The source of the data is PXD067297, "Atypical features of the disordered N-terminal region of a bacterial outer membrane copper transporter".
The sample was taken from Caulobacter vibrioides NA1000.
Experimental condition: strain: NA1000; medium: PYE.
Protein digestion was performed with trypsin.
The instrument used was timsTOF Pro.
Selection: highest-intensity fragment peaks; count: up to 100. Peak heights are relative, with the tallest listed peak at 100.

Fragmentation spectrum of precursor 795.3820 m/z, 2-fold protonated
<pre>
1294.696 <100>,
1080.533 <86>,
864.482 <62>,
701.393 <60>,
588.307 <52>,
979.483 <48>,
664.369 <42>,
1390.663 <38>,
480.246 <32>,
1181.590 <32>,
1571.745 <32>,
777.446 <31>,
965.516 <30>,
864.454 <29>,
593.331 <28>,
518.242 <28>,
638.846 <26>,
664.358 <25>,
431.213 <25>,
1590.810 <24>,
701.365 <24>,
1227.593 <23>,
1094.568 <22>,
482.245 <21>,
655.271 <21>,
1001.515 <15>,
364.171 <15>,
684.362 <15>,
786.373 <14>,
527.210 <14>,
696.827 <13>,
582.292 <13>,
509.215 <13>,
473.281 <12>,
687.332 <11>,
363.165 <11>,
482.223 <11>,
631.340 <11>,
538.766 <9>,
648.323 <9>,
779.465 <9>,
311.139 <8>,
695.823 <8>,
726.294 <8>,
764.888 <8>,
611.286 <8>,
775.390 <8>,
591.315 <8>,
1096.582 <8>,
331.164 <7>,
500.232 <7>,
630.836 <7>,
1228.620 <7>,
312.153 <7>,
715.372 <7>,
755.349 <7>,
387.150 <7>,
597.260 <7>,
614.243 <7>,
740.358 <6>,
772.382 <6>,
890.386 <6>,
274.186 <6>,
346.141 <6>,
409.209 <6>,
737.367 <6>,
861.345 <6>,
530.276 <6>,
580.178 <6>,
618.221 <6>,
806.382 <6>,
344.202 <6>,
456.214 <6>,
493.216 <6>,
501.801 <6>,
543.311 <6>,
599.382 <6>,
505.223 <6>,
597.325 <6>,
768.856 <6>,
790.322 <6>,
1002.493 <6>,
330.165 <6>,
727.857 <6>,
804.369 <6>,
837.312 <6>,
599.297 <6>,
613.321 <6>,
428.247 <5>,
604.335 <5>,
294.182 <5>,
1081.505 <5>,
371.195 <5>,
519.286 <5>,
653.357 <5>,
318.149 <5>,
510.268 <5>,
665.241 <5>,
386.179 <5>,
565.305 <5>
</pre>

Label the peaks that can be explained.
274.186	y2 +VR
473.281	y4 +AQ
588.307	y5 +D
701.393	y6 +I
864.454	y7 +Y
979.483	y8 +D
1080.533	y9 +T
1227.593	y10 +F
1390.663	y11 +Y
363.165	b3 +AQY
611.286	b5 +FT
684.362	y6-17
346.141	b3-17
786.373	parent-18^2
527.210	YFTD internal

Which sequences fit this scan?
AQYFTDYIDAQVR
Reliability: 99%

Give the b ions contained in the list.
b3 and b5.

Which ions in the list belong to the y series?
y2, y4, y5, y6, y7, y8, y9, y10 and y11.